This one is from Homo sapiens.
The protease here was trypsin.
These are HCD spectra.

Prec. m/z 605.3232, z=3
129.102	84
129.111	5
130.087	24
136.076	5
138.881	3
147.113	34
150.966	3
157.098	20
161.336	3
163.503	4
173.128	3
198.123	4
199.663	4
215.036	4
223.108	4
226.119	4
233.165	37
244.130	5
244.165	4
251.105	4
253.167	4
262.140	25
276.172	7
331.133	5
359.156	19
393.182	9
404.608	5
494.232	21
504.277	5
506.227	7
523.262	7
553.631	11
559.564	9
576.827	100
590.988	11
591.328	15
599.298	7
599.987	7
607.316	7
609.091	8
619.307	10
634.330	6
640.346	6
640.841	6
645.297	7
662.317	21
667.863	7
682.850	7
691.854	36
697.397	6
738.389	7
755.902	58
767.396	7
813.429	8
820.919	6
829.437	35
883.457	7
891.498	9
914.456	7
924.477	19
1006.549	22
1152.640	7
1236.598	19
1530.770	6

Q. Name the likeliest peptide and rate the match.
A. (carb)-LFKDDIRYLLTMDK
Estimated confidence: 99%

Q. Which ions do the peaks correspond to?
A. 129.102 = a1, 130.087 = y1-17, 136.076 = imm Y, 147.113 = y1, 157.098 = b1, 244.130 = y2-18, 262.140 = y2, 276.172 = a2, 359.156 = internal KDD, 393.182 = y3, 494.232 = y4, 506.227 = internal FKDD, 576.827 = y9^2+, 607.316 = y5, 645.297 = b5-17, 662.317 = b5, 682.850 = y11-18^2+, 691.854 = y11^2+, 755.902 = y12^2+, 820.919 = y13-17^2+, 829.437 = y13^2+, 883.457 = y7, 1152.640 = y9

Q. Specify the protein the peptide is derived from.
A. SUMO-activating enzyme subunit 2 (UBA2, Q9UBT2), residues 258 to 271.

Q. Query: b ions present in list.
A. b1 and b5.